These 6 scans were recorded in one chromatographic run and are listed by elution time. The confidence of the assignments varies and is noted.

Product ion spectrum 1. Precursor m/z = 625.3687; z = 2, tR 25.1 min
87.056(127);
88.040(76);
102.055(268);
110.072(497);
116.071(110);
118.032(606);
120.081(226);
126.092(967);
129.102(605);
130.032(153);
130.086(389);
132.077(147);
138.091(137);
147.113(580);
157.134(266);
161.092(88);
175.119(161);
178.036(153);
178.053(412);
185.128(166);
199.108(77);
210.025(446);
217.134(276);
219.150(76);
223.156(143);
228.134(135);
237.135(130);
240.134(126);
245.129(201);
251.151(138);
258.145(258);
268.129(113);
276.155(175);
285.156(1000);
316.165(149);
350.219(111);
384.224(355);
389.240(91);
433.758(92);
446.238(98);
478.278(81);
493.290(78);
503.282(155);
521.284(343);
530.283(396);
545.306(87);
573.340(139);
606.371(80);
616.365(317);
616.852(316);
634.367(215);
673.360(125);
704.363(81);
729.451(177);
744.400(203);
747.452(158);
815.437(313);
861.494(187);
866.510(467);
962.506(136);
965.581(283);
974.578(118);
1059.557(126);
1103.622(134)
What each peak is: {"y1 +K": 147.113, "y2 +E": 276.155, "y3 +L": 389.240, "y4 +N": 503.282, "y5 +I": 616.365, "y6 +I": 729.451, "y7 +H": 866.510, "y7++": 433.758, "y8 +V": 965.581, "b2 +NK[+42.0106]": 285.156, "b3 +V": 384.224, "b4 +H": 521.284, "b5 +I": 634.367, "b6 +I": 747.452, "b7 +N": 861.494, "b8 +L": 974.578, "b9 +E": 1103.622, "y1-H2O": 129.102, "y1-NH3": 130.086, "y2-H2O": 258.145, "b2-NH3": 268.129, "a1": 87.056, "a4": 493.290, "a5": 606.371, "precursor-NH3++": 616.852, "internal HI-CO": 223.156, "internal IN": 228.134, "internal VH": 237.135, "internal HI": 251.151, "internal VHI": 350.219, "internal HIIN": 478.278, "immonium E": 102.055, "immonium H": 110.072, "immonium K(ac)-NH3": 126.092}
Suggested sequence: NK[+42.0106]VHIINLEK
Assignment confidence: likely, 75%
Lower-ranked matches: [+42.0106]-NKVHIINLEK [unlikely, 15%]

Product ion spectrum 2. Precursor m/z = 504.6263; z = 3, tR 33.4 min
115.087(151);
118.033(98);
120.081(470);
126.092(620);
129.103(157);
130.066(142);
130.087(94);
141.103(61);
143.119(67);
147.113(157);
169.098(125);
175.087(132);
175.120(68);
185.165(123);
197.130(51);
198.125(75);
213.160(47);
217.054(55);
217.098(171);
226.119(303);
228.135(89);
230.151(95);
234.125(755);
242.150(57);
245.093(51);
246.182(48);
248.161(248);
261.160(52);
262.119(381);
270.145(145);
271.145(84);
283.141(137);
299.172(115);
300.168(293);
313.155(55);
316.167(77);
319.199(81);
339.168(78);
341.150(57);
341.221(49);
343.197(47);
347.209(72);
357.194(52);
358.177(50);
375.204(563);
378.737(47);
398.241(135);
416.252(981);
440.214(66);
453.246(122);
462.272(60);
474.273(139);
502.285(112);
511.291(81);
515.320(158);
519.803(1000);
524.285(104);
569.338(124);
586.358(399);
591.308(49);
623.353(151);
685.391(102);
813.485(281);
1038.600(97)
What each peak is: {"y1 +K": 147.113, "y2 +T": 248.161, "y3 +A": 319.199, "y4 +P": 416.252, "y5 +V": 515.320, "y6 +A": 586.358, "y7++ +K[+42.0106]": 378.737, "y8 +G": 813.485, "y10 +PQ": 1038.600, "y10++": 519.803, "y11++ +V": 569.338, "b2 +NF": 262.119, "b3 +L": 375.204, "b4 +V": 474.273, "y1-H2O": 129.103, "y1-NH3": 130.087, "y2-H2O": 230.151, "y4-H2O": 398.241, "y9-H2O++": 462.272, "y10-NH3++": 511.291, "b2-NH3": 245.093, "b3-H2O": 357.194, "b3-NH3": 358.177, "a2": 234.125, "a3": 347.209, "internal PA-CO": 141.103, "internal PA": 169.098, "internal LV-CO": 185.165, "internal VP": 197.130, "internal PQ-CO": 198.125, "internal LV": 213.160, "internal PQ": 226.119, "internal GK[+42.0106]": 228.135, "internal K[+42.0106]A": 242.150, "internal FL": 261.160, "internal PAT": 270.145, "internal PQG": 283.141, "internal GK[+42.0106]A": 299.172, "internal K[+42.0106]AV": 341.221, "internal PQGK[+42.0106]": 453.246, "internal PQGK[+42.0106]A": 524.285, "internal PQGK[+42.0106]AV": 623.353, "immonium F": 120.081, "immonium K(ac)-NH3": 126.092, "immonium K(ac)": 143.119}
Suggested sequence: NFLVPQGK[+42.0106]AVPATK
Assignment confidence: probable, 90%
Chemical formula: C70H114N18O19
Calculated monoisotopic mass: 1510.8508 Da
Mass error: +4.2 ppm
Explained intensity: 83%

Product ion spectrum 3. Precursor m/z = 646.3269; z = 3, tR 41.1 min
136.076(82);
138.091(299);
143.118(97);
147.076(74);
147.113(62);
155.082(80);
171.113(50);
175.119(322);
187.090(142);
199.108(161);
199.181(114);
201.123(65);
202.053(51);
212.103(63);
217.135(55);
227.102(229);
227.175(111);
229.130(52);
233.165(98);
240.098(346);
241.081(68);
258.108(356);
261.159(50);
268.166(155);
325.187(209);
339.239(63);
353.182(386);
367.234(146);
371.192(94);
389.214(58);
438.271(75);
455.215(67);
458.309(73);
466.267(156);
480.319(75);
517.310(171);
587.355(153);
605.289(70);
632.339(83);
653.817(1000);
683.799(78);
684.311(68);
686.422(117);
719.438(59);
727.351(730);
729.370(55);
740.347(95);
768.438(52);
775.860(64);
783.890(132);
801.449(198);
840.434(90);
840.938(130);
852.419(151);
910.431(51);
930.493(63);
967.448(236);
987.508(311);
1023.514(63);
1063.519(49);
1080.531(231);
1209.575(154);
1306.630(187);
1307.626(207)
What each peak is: {"y1 +R": 175.119, "y3 +VD": 389.214, "y4 +K": 517.310, "y6 +YD[+57.0215]": 852.419, "y7 +D": 967.448, "y8 +I": 1080.531, "y9 +E": 1209.575, "y9++": 605.289, "y10 +P": 1306.630, "y10++": 653.817, "y11++ +F": 727.351, "y12++ +I": 783.890, "y13++ +I": 840.434, "b2 +EQ": 258.108, "b3 +I": 371.192, "b2-H2O": 240.098, "b2-NH3": 241.081, "b3-H2O": 353.182, "b4-H2O": 466.267, "internal PE-CO": 199.108, "internal II-CO": 199.181, "internal PE": 227.102, "internal II": 227.175, "internal IF-CO": 233.165, "internal IF": 261.159, "internal PEID": 455.215, "immonium Y": 136.076, "y13++ 13C": 840.938, "y10 13C": 1307.626}
Suggested sequence: EQIIFPEIDYD[+57.0215]KVDR
Assignment confidence: possible, 45%
Lower-ranked matches: EQIIFPEID[+57.0215]YDKVDR [unlikely, 10%]

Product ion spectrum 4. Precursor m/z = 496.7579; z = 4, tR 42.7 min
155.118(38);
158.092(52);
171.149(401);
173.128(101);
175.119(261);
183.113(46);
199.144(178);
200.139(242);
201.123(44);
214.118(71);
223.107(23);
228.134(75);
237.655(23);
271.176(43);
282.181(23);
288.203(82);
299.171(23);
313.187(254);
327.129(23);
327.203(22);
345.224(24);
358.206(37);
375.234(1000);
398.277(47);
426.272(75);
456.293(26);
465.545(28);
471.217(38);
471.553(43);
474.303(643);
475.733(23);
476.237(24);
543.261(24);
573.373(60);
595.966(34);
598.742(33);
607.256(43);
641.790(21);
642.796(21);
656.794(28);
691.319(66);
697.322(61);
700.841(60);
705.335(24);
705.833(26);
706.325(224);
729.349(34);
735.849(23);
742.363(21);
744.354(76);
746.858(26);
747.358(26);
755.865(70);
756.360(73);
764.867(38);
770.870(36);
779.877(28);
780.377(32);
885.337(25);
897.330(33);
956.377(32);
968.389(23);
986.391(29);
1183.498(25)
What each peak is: {"y1 +R": 175.119, "y2 +I": 288.203, "y3 +S": 375.234, "y4 +V": 474.303, "y4++": 237.655, "y5 +V": 573.373, "y12++": 700.841, "y13++ +S": 744.354, "y14++ +A": 779.877, "b2 +VV": 199.144, "b3 +N": 313.187, "b4 +I": 426.272, "y1-NH3": 158.092, "y2-NH3": 271.176, "y3-NH3": 358.206, "y4-H2O": 456.293, "y13-NH3++": 735.849, "y14-H2O++": 770.870, "a2": 171.149, "a4": 398.277, "internal SI-CO": 173.128, "internal SI-H2O": 183.113, "internal NI-CO": 200.139, "internal SI": 201.123, "internal VN": 214.118, "internal NI": 228.134, "internal NIA": 299.171, "internal VNI": 327.203, "y14++ 13C": 780.377}
Suggested sequence: VVNIASYQVSPNDVVSIR, carrying an aluminium ion in place of three protons (+23.958 Da) at an undetermined site
Assignment confidence: probable, 90%

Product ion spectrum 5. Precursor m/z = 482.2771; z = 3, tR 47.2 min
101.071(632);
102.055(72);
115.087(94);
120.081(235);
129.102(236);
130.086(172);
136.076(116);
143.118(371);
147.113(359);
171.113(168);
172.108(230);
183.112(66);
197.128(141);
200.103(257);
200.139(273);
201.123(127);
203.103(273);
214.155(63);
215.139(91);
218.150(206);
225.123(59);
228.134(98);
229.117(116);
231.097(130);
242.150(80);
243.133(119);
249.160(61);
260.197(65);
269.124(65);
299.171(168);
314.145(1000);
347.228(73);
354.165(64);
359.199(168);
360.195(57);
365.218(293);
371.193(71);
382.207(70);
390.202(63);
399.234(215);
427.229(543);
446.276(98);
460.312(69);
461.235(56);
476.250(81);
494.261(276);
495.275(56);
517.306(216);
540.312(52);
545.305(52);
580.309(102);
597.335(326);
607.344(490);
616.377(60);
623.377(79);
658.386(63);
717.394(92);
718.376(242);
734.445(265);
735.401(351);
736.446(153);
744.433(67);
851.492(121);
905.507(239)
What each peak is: {"y1 +K": 147.113, "y2 +A": 218.150, "y3 +F": 365.218, "y3++": 183.112, "y4 +E": 494.261, "y5 +I": 607.344, "y6 +Q": 735.401, "y8 +GI": 905.507, "b2 +[+57.0215]-AA": 200.103, "b3 +N": 314.145, "b4 +I": 427.229, "b5 +I": 540.312, "b6 +G": 597.335, "y1-H2O": 129.102, "y1-NH3": 130.086, "y2-H2O": 200.139, "y2-NH3": 201.123, "y4-H2O": 476.250, "y6-H2O": 717.394, "y6-NH3": 718.376, "y6-H2O++": 359.199, "b6-NH3": 580.309, "a1": 101.071, "a2": 172.108, "a4": 399.234, "internal IG-CO": 143.118, "internal IG": 171.113, "internal IQ-CO": 214.155, "internal IE-CO": 215.139, "internal IE-H2O": 225.123, "internal NI": 228.134, "internal IQ": 242.150, "internal IE": 243.133, "internal ANI": 299.171, "internal QIE": 371.193, "internal IEF": 390.202, "immonium E": 102.055, "immonium F": 120.081}
Suggested sequence: [+57.0215]-AANIIGIQIEFAK
Assignment confidence: likely, 75%

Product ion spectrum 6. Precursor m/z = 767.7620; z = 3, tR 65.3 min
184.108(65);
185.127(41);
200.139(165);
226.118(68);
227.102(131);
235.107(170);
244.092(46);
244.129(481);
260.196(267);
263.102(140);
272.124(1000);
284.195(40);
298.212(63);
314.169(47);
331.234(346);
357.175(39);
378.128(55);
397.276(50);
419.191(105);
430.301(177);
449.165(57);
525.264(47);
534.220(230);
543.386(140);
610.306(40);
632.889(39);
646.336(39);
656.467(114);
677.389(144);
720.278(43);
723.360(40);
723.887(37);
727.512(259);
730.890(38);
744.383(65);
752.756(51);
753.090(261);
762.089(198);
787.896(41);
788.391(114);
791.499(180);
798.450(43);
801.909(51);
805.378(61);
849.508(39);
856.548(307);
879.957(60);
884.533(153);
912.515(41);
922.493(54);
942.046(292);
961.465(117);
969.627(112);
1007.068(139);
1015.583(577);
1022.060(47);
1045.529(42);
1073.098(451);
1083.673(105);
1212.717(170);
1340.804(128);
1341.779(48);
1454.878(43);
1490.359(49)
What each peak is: {"y2 +LK": 260.196, "y3 +A": 331.234, "y4 +V": 430.301, "y5 +L": 543.386, "y6 +L": 656.467, "y7 +A": 727.512, "y8 +E": 856.548, "y9 +L": 969.627, "y10 +N": 1083.673, "y11 +E": 1212.717, "y12 +K": 1340.804, "y14++ +KL": 791.499, "y16++ +AD": 884.533, "y17++ +D": 942.046, "y18++ +F": 1015.583, "y18+++": 677.389, "y19++ +D": 1073.098, "b2 +[+57.0215]-VD": 272.124, "b3 +F": 419.191, "b4 +D": 534.220, "b6 +AD": 720.278, "b8 +KL": 961.465, "b12++": 723.360, "b13++ +E": 787.896, "b15++ +AL": 879.957, "y18-NH3++": 1007.068, "a2": 244.129, "precursor-NH3+++": 762.089, "internal AL": 185.127, "internal DF-CO": 235.107, "internal EN": 244.092, "internal DF": 263.102, "internal LVA": 284.195, "internal ALL": 298.212, "internal LEA": 314.169, "internal ENL": 357.175, "internal DFD": 378.128, "internal DFDA": 449.165}
Suggested sequence: [+57.0215]-VDFDADKLKENLEALLVALK
Assignment confidence: likely, 80%
Lower-ranked matches: VD[+57.0215]FDADKLKENLEALLVALK [unlikely, 5%]

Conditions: Digestion enzyme: trypsin. Precursors were fragmented using HCD.